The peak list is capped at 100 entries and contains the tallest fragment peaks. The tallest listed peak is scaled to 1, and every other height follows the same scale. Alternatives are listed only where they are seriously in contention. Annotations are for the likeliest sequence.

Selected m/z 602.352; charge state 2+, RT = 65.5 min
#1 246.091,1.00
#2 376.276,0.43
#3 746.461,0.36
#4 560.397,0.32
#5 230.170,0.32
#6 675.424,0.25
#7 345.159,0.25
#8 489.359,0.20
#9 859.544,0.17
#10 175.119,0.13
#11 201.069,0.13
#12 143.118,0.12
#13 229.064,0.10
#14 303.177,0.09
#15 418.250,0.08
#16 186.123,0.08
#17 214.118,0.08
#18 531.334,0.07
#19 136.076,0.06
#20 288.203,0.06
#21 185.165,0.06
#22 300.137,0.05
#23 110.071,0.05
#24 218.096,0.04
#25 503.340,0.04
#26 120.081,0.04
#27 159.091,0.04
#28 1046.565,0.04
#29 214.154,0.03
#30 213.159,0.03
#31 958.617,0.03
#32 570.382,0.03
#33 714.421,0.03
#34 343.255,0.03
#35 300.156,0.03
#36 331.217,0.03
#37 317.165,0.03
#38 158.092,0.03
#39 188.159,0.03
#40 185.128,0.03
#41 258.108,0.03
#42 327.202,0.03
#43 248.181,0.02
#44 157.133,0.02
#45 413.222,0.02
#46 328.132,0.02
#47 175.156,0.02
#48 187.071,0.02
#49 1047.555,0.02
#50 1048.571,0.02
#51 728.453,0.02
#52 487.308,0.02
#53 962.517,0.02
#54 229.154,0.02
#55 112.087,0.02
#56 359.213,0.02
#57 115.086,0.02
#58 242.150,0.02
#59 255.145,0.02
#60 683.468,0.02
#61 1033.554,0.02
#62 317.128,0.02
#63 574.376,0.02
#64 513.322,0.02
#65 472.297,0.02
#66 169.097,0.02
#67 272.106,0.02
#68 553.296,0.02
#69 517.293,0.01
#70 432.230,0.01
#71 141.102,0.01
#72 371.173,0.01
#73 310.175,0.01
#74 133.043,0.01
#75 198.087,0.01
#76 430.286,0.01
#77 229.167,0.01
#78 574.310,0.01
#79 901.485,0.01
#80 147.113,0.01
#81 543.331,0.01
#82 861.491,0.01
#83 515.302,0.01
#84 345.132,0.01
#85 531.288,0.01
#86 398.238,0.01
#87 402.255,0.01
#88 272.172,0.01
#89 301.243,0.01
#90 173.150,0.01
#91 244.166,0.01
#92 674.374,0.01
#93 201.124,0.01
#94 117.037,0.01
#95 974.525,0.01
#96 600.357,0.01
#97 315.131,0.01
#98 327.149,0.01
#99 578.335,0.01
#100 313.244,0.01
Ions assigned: 157.13 = int LA-CO | 185.13 = int LA | 185.17 = int VL-CO | 186.12 = int NV-CO | 187.07 = int AD | 213.16 = int VL | 214.12 = int NV | 218.10 = a2 | 229.06 = b2-NH3 | 230.17 = cleaved tag | 246.09 = b2 | 258.11 = int ADA | 300.16 = int LAD | 317.17 = a3 | 327.15 = b3-H2O | 327.20 = int NVL | 328.13 = b3-NH3 | 345.16 = b3 | 376.28 = y1 | 398.24 = int NVLA | 489.36 = y2 | 560.40 = y3 | 675.42 = y4 | 728.45 = y5-H2O | 746.46 = y5 | 859.54 = y6 | 958.62 = y7
Call: MNVLADALK(+229.16)
How sure: 0.99
Mods: a TMT 6/10/11-plex tag on K9
Molecular formula: C50[13C]4H95N12[15N]O15S
Theoretical neutral mass: 1202.6896 Da
Intensity explained: 66%
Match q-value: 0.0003
Protein match: Small ribosomal subunit protein uS8 (RPS15A, P62244)
Observed mass: 1202.689 Da
Order not shown by the fragments: M1-N2

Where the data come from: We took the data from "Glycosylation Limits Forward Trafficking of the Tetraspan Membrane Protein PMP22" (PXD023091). The sample material stems from Homo sapiens. Recorded for this sample: strain: HEK293; material: cell lysate; treatment: anti-myc co-immunoprecipitation (PMP22 bait); extract: anti-myc immunoprecipitate; method: TMT 6-plex, MudPIT LC-MS/MS. Peptides were produced with trypsin as the protease. MS/MS fragmentation: HCD.